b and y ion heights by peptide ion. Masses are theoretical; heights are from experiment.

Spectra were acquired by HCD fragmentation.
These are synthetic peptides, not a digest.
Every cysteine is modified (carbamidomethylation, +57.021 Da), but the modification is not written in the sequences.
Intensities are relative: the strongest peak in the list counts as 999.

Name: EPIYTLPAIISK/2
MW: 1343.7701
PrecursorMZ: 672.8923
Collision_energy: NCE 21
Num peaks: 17
147.113 20 y1
227.103 10 b2
234.145 150 y2
340.187 40 b3
347.229 120 y3
460.313 20 y4
503.303 130 y9 2+
559.845 130 y10 2+
604.298 20 b5
608.371 70 y11 2+
628.403 999 y6
717.382 20 b6
741.487 529 y7
842.535 789 y8
998.556 20 b9
1005.598 350 y9
1118.682 80 y10

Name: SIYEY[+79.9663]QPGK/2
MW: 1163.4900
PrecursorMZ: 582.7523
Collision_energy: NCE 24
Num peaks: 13
147.113 20 y1
201.123 300 b2
204.134 20 y2
301.187 130 y3
364.187 50 b3
429.246 20 y4
482.694 989 y7 2+
493.229 20 b4
539.236 30 y8 2+
672.275 200 y5
801.318 230 y6
864.318 20 b6
964.381 999 y7

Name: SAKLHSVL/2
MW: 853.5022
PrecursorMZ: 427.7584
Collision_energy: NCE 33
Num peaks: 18
132.102 330 y1
159.076 450 b2
231.170 170 y2
269.161 569 b5 2+
287.171 50 b3
312.677 999 b6 2+
318.202 20 y3
348.724 270 y6 2+
362.211 170 b7 2+
384.242 110 y7 2+
400.255 170 b4
455.261 190 y4
537.314 440 b5
568.345 90 y5
624.346 519 b6
696.440 280 y6
723.415 80 b7
767.477 40 y7

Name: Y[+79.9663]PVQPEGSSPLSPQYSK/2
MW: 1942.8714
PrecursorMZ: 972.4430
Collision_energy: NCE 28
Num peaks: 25
147.113 20 y1
234.145 70 y2
341.090 180 b2
397.208 70 y3
440.158 220 b3
568.217 609 b4
622.320 370 y5
665.269 20 b5
688.838 100 y13 2+
709.352 140 y6
752.868 70 y14 2+
794.312 40 b6
850.928 40 y16 2+
919.488 190 y8
938.366 20 b8
1006.520 80 y9
1025.398 40 b9
1093.552 30 y10
1150.574 110 y11
1235.534 40 b11
1279.616 30 y12
1322.566 40 b12
1376.669 999 y13
1504.728 50 y14
1603.796 20 y15

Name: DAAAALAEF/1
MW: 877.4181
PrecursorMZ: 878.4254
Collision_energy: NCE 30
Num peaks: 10
187.071 60 b2
258.108 370 b3
295.129 40 y2
329.146 649 b4
366.166 30 y3
400.183 999 b5
479.250 30 y4
513.267 440 b6
584.304 180 b7
713.346 20 b8

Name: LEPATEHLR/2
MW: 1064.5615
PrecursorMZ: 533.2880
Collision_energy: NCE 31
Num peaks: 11
175.119 40 y1
243.134 150 b2
288.203 20 y2
328.180 30 y5 2+
363.698 40 y6 2+
412.225 999 y7 2+
425.262 60 y3
554.305 50 y4
655.352 240 y5
726.389 170 y6
823.442 619 y7

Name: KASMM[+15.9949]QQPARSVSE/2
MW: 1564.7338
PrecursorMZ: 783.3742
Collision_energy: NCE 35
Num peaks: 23
148.060 38 y1
200.139 152 b2
235.092 139 y2
287.171 76 b3
418.212 76 b4
501.254 139 y9 2+
565.247 25 b5
573.281 89 b10 2+
577.294 89 y5
616.797 89 b11 2+
648.331 63 y6
666.332 164 b12 2+
693.306 51 b6
709.848 89 b13 2+
745.384 999 y7
821.364 101 b7
873.442 190 y8
989.454 13 b9
1001.501 215 y9
1148.536 76 y10
1279.577 25 y11
1366.609 76 y12
1437.646 38 y13

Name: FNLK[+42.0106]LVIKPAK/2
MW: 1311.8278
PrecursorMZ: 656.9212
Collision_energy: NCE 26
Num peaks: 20
147.113 160 y1
218.150 60 y2
262.119 699 b2
315.203 849 y3
375.203 250 b3
443.298 519 y4
469.823 120 y8 2+
526.366 819 y9 2+
545.308 370 b4
556.382 410 y5
583.387 350 y10 2+
655.450 669 y6
658.392 270 b5
757.461 320 b6
768.534 999 y7
870.545 240 b7
938.640 619 y8
998.640 20 b8
1051.724 420 y9
1166.730 110 b10

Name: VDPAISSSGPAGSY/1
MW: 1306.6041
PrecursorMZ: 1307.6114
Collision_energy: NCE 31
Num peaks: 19
182.081 40 y1
215.103 30 b2
312.155 70 b3
326.135 50 y3
383.193 480 b4
494.225 999 y5
496.277 460 b5
551.246 839 y6
583.309 210 b6
638.278 310 y7
670.341 110 b7
725.310 160 y8
757.373 120 b8
812.342 240 y9
814.394 170 b9
925.426 80 y10
982.484 90 b11
1039.505 100 b12
1093.516 430 y12

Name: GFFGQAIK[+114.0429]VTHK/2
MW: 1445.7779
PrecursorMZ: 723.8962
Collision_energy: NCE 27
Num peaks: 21
147.113 240 y1
205.097 230 b2
284.172 120 y2
352.166 120 b3
385.219 240 y3
409.187 110 b4
484.288 280 y4
519.806 160 y8 2+
548.317 400 y9 2+
608.283 200 b6
621.851 999 y10 2+
695.385 190 y11 2+
721.367 140 b7
726.426 659 y5
839.510 529 y6
910.547 779 y7
963.505 190 b8
1038.605 180 y8
1062.573 180 b9
1095.627 689 y9
1242.695 110 y10

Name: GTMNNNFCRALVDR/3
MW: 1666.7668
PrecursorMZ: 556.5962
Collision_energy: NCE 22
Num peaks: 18
159.076 170 b2
175.119 30 y1
290.117 20 b3
365.222 80 y6 2+
389.214 90 y3
404.160 20 b4
445.237 100 y7 2+
502.298 40 y4
518.203 20 b5
518.771 160 y8 2+
573.336 30 y5
575.793 190 y9 2+
583.745 20 b10 2+
632.814 330 y10 2+
640.287 10 b11 2+
689.836 999 y11 2+
747.335 70 b13 2+
755.356 819 y12 2+

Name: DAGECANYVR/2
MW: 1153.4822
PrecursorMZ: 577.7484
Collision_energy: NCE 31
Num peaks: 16
175.119 180 y1
187.071 559 b2
244.093 240 b3
274.187 130 y2
373.135 90 b4
391.684 190 y6 2+
437.251 150 y3
456.206 10 y7 2+
484.716 30 y8 2+
520.235 10 y9 2+
533.166 20 b5
551.294 310 y4
622.331 519 y5
782.361 999 y6
911.404 160 y7
968.425 509 y8

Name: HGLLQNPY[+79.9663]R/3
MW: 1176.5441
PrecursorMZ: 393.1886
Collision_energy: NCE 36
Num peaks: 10
175.119 420 y1
195.088 709 b2
258.104 410 y3 2+
308.172 999 b3
315.126 20 y4 2+
418.149 320 y2
421.256 420 b4
515.201 839 y3
549.314 100 b5
629.244 120 y4

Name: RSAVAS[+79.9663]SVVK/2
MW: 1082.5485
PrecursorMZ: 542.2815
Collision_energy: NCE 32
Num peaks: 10
147.113 999 y1
244.140 30 b2
246.181 689 y2
315.178 30 b3
345.250 40 y3
414.246 130 b4
432.282 80 y4
485.283 170 b5
838.382 130 b8
937.450 70 b9